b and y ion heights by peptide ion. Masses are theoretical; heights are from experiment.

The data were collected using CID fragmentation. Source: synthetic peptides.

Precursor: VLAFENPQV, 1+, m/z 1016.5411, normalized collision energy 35
343.198[46] [y3]
431.265[2] [b4]
457.241[32] [y4]
560.308[6] [b5]
586.283[9] [y5]
674.351[100] [b6]
733.352[21] [y6]
771.404[14] [b7]
804.389[31] [y7]
899.462[49] [b8]
917.473[3] [y8]

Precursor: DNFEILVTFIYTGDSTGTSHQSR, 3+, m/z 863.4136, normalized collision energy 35
377.146[4] [b3]
390.210[3] [y3]
437.212[2] [y8^2+]
480.728[2] [y9^2+]
506.188[11] [b4]
527.268[1] [y4]
538.242[1] [y10^2+]
566.753[3] [y11^2+]
614.300[2] [y5]
617.276[14] [y12^2+]
619.272[12] [b5]
698.808[11] [y13^2+]
715.348[10] [y6]
732.356[22] [b6]
755.350[30] [y14^2+]
772.370[2] [y7]
828.884[23] [y15^2+]
831.425[22] [b7]
873.417[2] [y8]
879.408[27] [y16^2+]
928.942[74] [y17^2+]
932.472[11] [b8]
960.449[5] [y9]
985.484[100] [y18^2+]
1042.026[55] [y19^2+]
1075.476[3] [y10]
1079.541[4] [b9]
1100.016[6] [b20^2+]
1106.548[44] [y20^2+]
1164.045[3] [b21^2+]
1180.082[35] [y21^2+]
1192.625[5] [b10]
1355.688[1] [b11]
1396.609[1] [y13]

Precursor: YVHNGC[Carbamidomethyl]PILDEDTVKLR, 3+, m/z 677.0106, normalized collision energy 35
288.203[7] [y2]
308.711[11] [y5^2+]
366.150[7] [b6^2+]
400.198[30] [b3]
414.677[11] [b7^2+]
416.298[15] [y3]
430.745[19] [y7^2+]
471.219[7] [b8^2+]
488.259[11] [y8^2+]
514.241[15] [b4]
515.366[15] [y4]
527.761[4] [b9^2+]
544.801[19] [y9^2+]
571.262[7] [b5]
585.274[7] [b10^2+]
616.414[19] [y5]
649.795[44] [b11^2+]
729.885[11] [y12^2+]
731.441[41] [y6]
758.395[56] [y13^2+]
807.367[7] [b14^2+]
815.417[100] [y14^2+]
860.484[15] [y7]
883.946[89] [y15^2+]
927.956[4] [b16^2+]
941.430[19] [b8]
975.511[41] [y8]
1054.514[4] [b9]
1088.595[30] [y9]
1169.541[11] [b10]
1298.731[7] [y11]

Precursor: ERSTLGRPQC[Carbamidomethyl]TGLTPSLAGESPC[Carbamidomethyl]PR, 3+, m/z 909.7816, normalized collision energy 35
272.172[4] [y2]
286.151[2] [b2]
294.161[2] [b5^2+]
373.183[4] [b3]
400.722[12] [b7^2+]
432.202[4] [y3]
474.231[4] [b4]
493.740[2] [y9^2+]
513.278[2] [b9^2+]
529.255[16] [y4]
537.256[4] [y10^2+]
585.782[9] [y11^2+]
587.315[7] [b5]
593.293[5] [b10^2+]
616.287[84] [y5]
636.306[16] [y12^2+]
643.817[2] [b11^2+]
644.336[11] [b6]
672.328[2] [b12^2+]
692.848[5] [y13^2+]
721.359[5] [y14^2+]
728.870[12] [b13^2+]
745.330[14] [y6]
771.883[5] [y15^2+]
779.394[21] [b14^2+]
800.437[12] [b7]
802.351[33] [y7]
827.920[9] [b15^2+]
851.898[21] [y16^2+]
871.436[12] [b16^2+]
873.388[51] [y8]
927.978[5] [b17^2+]
963.497[7] [b18^2+]
964.454[11] [y18^2+]
986.472[14] [y9]
992.007[12] [b19^2+]
1025.549[4] [b9]
1042.504[28] [y19^2+]
1056.529[100] [b20^2+]
1071.015[4] [y20^2+]
1073.504[12] [y10]
1100.045[23] [b21^2+]
1127.557[14] [y21^2+]
1170.557[84] [y11]
1178.081[9] [y22^2+]
1185.579[7] [b10]
1221.597[53] [y23^2+]
1228.586[19] [b23^2+]
1271.605[18] [y12]
1277.113[9] [b24^2+]
1286.627[9] [b11]
1299.647[4] [y24^2+]
1384.689[4] [y13]
1441.710[9] [y14]
1542.758[5] [y15]
1654.833[2] [b15]
1927.900[4] [y18]

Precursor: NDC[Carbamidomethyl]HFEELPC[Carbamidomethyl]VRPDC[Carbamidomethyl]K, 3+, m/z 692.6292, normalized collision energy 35
264.087[1] [b4^2+]
307.143[34] [y2]
390.108[3] [b3]
466.664[3] [b7^2+]
467.715[2] [y7^2+]
516.242[30] [y8^2+]
519.223[5] [y4]
523.206[2] [b8^2+]
527.167[6] [b4]
571.732[3] [b9^2+]
572.784[23] [y9^2+]
637.305[5] [y10^2+]
651.748[3] [b10^2+]
674.235[29] [b5]
675.324[23] [y5]
701.826[3] [y11^2+]
774.393[4] [y6]
775.361[23] [y12^2+]
779.332[5] [b12^2+]
803.278[5] [b6]
843.890[23] [y13^2+]
885.372[100] [b14^2+]
923.905[5] [y14^2+]
932.320[17] [b7]
934.423[5] [y7]
965.387[6] [b15^2+]
1031.476[17] [y8]
1045.404[15] [b8]
1401.556[1] [b11]

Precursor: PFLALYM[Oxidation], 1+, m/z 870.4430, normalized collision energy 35
245.128[2] [b2]
329.117[8] [y2]
358.213[16] [b3]
429.250[35] [b4]
442.201[8] [y3]
513.238[9] [y4]
542.334[58] [b5]
626.322[8] [y5]
705.397[100] [b6]

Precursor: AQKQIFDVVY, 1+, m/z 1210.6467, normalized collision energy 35
456.257[4] [b4]
569.341[7] [b5]
716.409[10] [b6]
831.436[15] [b7]
883.456[2] [y7]
930.504[55] [b8]
1011.551[18] [y8]
1029.573[100] [b9]